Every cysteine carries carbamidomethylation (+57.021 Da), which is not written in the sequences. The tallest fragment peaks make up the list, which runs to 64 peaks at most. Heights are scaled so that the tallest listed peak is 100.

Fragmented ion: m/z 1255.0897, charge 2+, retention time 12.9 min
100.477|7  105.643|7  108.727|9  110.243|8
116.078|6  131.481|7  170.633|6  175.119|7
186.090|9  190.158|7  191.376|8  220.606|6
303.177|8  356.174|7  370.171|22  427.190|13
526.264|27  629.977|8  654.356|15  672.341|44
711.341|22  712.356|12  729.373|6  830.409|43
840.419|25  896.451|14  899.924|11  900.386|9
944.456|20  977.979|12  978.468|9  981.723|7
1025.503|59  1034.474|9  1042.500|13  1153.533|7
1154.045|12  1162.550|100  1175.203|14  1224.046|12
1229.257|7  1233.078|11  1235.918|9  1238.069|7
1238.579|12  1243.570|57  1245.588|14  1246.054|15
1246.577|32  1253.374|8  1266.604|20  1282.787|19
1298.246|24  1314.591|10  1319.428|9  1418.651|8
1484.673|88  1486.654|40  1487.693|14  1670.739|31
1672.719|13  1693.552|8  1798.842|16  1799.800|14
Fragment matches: 175.119 = y1 +R | 303.177 = y3 +GA | 672.341 = y7 | 830.409 = y9 +GT | 944.456 = y10 +N | 1243.570 = y13 +P(ox)GE | 1314.591 = y14 +A | 1484.673 = y16 +P(ox)G | 1670.739 = y18 +GE | 1798.842 = y19 +K | 899.924 = y19++ | 977.979 = y21++ +GV | 1162.550 = y25++ | 186.090 = b2 +GQ | 427.190 = b5 +P(ox)GA | 711.341 = b8 +QGV | 896.451 = b10 +KG | 1025.503 = b11 +E | 1266.604 = b14 +P(ox)GA | 1153.533 = y25-H2O++ | 1154.045 = y25-NH3++ | 1418.651 = b16-H2O | 1246.577 = prec-NH3++ | 370.171 = internal-QP(ox)GA | 526.264 = internal-P(ox)GAQGV
Proposed peptide: GQP(ox)GAQGVKGEP(ox)GAP(ox)GENGTP(ox)GQAGAR - 70%
Neutral mass: 2508.165 Da

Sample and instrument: The material is from Mus musculus. Sample details: material: extracellular matrix deposited by neonatal dermal fibroblasts; genotype: wild type; extract: decellularized matrix, urea solubilized, deglycosylated, Lys-C/trypsin digest. Digest: trypsin. Analysis was carried out on LTQ Orbitrap Velos.